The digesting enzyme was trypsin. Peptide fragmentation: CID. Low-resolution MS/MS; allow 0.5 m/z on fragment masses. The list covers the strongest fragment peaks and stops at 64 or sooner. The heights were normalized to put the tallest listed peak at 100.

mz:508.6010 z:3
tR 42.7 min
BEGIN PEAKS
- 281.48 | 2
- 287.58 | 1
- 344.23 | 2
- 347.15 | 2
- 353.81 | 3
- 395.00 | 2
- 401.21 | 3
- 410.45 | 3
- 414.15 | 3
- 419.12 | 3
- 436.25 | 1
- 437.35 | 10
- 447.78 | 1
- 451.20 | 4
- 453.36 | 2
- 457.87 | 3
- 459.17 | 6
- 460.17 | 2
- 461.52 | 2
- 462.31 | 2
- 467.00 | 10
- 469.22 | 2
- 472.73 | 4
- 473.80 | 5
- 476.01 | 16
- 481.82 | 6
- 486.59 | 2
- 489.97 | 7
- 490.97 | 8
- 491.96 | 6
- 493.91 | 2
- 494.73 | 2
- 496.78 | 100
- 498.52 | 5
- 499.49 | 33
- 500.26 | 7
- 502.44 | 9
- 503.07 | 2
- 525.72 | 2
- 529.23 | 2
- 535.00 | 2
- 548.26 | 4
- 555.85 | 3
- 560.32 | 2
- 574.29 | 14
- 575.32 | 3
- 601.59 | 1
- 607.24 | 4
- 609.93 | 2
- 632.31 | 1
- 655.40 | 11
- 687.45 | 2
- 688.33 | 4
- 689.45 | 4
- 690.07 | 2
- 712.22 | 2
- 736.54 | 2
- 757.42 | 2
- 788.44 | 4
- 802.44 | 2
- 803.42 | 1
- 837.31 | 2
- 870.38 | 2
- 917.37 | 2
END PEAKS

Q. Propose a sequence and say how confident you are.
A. EHQIVETLC(cam)PGLK
Reliability: 0.99

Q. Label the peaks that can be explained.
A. b8^2 (476.01), y5 (574.29), b8-H2O^2 (467.00), y8^2 (459.17), b5 (607.24), y7 (788.44), y4 (414.15), y5 M+1 (575.32), b9^2 (555.85), y6^2 (344.23)

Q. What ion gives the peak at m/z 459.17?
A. m/z 459.17 corresponds to y8^2, i.e. the last 8 residues (ETLCPGLK), charge 2+.